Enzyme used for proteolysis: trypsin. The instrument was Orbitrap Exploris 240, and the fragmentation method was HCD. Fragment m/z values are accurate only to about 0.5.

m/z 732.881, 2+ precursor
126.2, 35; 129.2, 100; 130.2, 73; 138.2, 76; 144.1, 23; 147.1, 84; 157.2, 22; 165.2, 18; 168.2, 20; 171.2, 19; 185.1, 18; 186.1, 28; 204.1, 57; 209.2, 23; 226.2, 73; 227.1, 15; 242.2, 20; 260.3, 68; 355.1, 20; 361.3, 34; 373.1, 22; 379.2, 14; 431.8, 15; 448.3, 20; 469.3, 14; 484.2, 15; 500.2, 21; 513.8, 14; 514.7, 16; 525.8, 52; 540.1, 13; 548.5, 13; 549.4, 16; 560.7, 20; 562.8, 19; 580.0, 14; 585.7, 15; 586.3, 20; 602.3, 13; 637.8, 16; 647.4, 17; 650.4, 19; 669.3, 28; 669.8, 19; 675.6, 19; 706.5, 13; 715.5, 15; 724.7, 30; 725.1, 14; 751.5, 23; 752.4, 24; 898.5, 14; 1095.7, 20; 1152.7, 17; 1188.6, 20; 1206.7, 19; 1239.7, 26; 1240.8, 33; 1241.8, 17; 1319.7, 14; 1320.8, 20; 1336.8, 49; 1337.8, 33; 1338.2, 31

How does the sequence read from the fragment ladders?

Precursor neutral mass is 1463.747 Da (m/z 732.881, charge state 2+).

In the y series, reading runs from the C-terminus and begins at water plus a proton (19.018):
y1 147.1: +128.1 = K/Q
y2 260.3: +113.2 = L/I
y3 361.3: +101.0 = T
y4 448.3: +87.0 = S
y5 549.4: +101.1 = T
y6 650.4: +101.0 = T
y7 751.5: +101.1 = T
y 1095.7: +344.2 = unidentified residues
y 1152.7: +57.0 = G
y 1239.7: +87.0 = S
y 1336.8: +97.1 = P
Delta (MH+ - last y): 128.0 = K/Q

Starting from a proton (1.007), the b series reads from the N-terminus:
b2 226.2: +225.2 = a mass that would fit K/Q + P
b 484.2: +258.0 = a mass that would fit E + E

Across the two ladders, b 484.2 to the complement of y 1095.7: 114.1 = N
Across the two ladders, b 484.2 to the complement of y 751.5: 230.1 = a mass that would fit D + D, or E + T, or M + V

These singly charged ions give only part of the sequence: (K/Q)PSGN[230.1 Da]TTTSTL(K/Q). Mass does not tell L from I, so L stands for either.

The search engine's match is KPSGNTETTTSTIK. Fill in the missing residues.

230.1 = TE (calculated 230.090)
The whole peptide comes to 1463.747 Da, against 1463.747 measured.

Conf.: 99%
Assigned peaks: 129.2 = y1-H2O; 147.1 = y1; 226.2 = b2; 260.3 = y2; 1336.8 = y13; 361.3 = y3; 1337.8 = y13 iso1; 1239.7 = y12; 209.2 = b2-NH3; 751.5 = y7; 1188.6 = b12-NH3; 448.3 = y4; 1095.7 = y10; 242.2 = y2-H2O; 650.4 = y6; 1152.7 = y11; 549.4 = y5; 484.2 = b5; 898.5 = b9-H2O; 1319.7 = y13-NH3; 548.5 = y10²⁺